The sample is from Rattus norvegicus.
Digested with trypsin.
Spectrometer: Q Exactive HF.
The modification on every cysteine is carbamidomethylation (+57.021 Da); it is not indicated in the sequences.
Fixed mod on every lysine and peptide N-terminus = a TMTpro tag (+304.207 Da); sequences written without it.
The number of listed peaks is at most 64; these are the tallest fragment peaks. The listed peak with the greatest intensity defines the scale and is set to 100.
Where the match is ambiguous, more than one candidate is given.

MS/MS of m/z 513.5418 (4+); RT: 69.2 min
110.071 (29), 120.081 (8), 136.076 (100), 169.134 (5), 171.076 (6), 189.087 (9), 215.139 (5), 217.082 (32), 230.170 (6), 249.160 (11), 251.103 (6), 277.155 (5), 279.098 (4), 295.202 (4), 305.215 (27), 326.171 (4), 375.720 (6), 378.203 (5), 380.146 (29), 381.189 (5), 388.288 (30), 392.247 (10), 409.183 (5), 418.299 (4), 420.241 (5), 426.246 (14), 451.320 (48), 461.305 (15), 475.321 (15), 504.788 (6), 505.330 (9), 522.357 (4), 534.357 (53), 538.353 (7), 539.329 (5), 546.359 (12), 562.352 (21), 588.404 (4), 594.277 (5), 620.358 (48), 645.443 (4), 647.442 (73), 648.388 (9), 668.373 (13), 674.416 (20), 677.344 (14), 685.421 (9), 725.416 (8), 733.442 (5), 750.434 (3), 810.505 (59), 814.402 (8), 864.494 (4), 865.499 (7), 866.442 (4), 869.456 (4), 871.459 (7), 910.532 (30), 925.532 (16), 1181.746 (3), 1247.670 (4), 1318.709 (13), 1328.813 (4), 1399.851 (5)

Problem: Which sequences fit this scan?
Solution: {"SLDIAEAHPQFSK": "99%"}

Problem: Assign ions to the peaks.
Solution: {"imm(H)": 110.071, "imm(F)": 120.081, "whole tag": 305.215, "b1": 392.247, "int AEAH": 409.183, "y1": 451.320, "b2": 505.330, "y2": 538.353, "b3": 620.358, "y3": 685.421, "b4": 733.442, "y5": 910.532, "y8": 1247.670, "y9": 1318.709}
Likely co-fragmented peptide: IGAQPVEIPPGR [z=3] - y4 426.246, b2 475.321, y5 539.329, b3 546.359, y6 668.373, b4 674.416, y8 864.494